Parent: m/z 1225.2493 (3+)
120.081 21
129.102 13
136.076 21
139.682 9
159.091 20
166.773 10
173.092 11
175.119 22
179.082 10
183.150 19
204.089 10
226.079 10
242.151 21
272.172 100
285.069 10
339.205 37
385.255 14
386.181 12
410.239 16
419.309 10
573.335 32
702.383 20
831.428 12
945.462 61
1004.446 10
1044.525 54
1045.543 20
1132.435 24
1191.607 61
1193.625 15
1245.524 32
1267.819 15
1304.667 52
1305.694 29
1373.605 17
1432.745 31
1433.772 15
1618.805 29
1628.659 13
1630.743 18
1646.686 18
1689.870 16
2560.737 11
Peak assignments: {"120.081": "Imm-F", "136.076": "Imm-Y", "159.091": "Imm-W", "175.119": "y1", "179.082": "a1", "242.151": "internal QL", "272.172": "y2", "339.205": "internal PIQ", "385.255": "y3", "386.181": "internal QAW", "410.239": "internal PIQA", "573.335": "y5", "702.383": "y6", "831.428": "y7", "945.462": "y8", "1044.525": "y9", "1132.435": "b10", "1191.607": "y10", "1245.524": "b11", "1304.667": "y11", "1373.605": "b12", "1432.745": "y12", "1618.805": "y13", "1628.659": "b15-H2O", "1646.686": "b15", "1689.870": "y14"}
Rank 1: (+43.01)-YLC(+57.02)GAHSDGQLQEGSPIQAWQLFVNEESTIPR
Probability correct: 35%
Alternatives: something else, probability 65%

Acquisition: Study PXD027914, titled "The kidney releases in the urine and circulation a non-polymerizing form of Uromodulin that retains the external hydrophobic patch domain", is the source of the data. Species: Homo sapiens. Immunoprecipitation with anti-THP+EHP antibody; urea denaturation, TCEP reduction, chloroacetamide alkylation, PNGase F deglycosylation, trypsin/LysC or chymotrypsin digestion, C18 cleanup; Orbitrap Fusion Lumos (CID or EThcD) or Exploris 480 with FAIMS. The sample: material: urine; method: Orbitrap Exploris 480, FAIMS 3 compensation voltages, 180 min gradient. Protease used: trypsin. Fragmentation was carried out by HCD.